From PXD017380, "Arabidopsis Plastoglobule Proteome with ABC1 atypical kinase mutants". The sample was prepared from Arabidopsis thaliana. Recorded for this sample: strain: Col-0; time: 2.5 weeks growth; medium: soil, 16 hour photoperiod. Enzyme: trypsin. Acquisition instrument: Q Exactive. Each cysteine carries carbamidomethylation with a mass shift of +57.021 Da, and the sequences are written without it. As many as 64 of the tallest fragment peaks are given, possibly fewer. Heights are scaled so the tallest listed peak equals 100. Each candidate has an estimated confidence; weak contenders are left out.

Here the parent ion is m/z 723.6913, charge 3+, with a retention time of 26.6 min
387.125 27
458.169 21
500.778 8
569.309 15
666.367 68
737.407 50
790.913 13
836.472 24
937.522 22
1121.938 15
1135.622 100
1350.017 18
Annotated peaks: 569.309 y5; 666.367 y6 +P; 737.407 y7 +A; 836.472 y8 +V; 937.522 y9 +T; 1135.622 y11 +PT; 790.913 y15++; 458.169 b4-H2O
ID: EM[+15.9949]QAIETSQPTTVAPAVHSR
Est. probability: 0.90
Modified residues: oxidation on M2 | Elemental formula: C90H149N27O33S | Theoretical neutral mass: 2168.0532 Da | Precursor mass error: -0.5 ppm | Bonds covered: 7 of 19 | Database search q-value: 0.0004